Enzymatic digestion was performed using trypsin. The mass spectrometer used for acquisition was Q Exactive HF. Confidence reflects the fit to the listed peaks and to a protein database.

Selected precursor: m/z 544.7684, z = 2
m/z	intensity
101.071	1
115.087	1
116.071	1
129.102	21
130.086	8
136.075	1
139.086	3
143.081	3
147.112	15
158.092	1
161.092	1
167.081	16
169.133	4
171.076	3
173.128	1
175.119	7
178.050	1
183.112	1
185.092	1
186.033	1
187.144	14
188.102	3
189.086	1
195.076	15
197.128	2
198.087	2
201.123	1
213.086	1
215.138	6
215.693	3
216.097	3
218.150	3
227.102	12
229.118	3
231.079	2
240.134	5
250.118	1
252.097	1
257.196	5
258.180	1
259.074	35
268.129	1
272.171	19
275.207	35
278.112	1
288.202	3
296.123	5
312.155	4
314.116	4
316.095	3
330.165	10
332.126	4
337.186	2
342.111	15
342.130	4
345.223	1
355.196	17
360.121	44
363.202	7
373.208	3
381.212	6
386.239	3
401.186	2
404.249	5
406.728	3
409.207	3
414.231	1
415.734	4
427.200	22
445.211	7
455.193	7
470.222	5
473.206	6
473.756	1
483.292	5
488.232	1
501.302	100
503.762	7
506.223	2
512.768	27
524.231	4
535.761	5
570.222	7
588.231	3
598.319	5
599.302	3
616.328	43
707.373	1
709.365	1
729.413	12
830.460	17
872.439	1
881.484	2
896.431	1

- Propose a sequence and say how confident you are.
  #1 (-17.03)-QM(+15.99)TIDPEKK (confidence 0.99)

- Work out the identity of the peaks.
  501.302  y4
360.121  b3
616.328  y5
259.074  b2
275.207  y2
512.768  precursor-CH4SO(2+)
129.102  y1-H2O
830.460  y7
355.196  int PEK
195.076  b2-CH4SO
342.111  b3-H2O
147.112  y1
187.144  int TI-CO
227.102  int PE
729.413  y6
330.165  int TID
130.086  y1-NH3
570.222  b5-H2O
445.211  a4
455.193  b4-H2O
215.138  int TI
473.206  b4
470.222  int DPEK
483.292  y4-H2O
535.761  precursor-H2O(2+)
257.196  y2-H2O
404.249  y3
296.123  b3-CH4SO
598.319  y5-H2O
332.126  a3
415.734  y7(2+)
342.130  int DPE
524.231  b5-CH4SO
312.155  int TID-H2O
406.728  y7-H2O(2+)
386.239  y3-H2O
599.302  y5-NH3
409.207  b4-CH4SO
229.118  int ID
588.231  b5
231.079  a2
337.186  int PEK-H2O
197.128  int TI-H2O
185.092  int DP-CO
101.071  imm(Q)
213.086  int DP
201.123  int ID-CO
258.180  y2-NH3

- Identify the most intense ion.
  The ion at m/z 501.302 is y4, corresponding to the last 4 residues (PEKK), charge 1+.

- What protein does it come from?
  Mammalian ependymin-related protein 1 (EPDR1, A0A2B4S3F7), residues 32 to 40.

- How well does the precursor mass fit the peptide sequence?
  The error is +0.3 ppm relative to the theoretical m/z of 544.7683.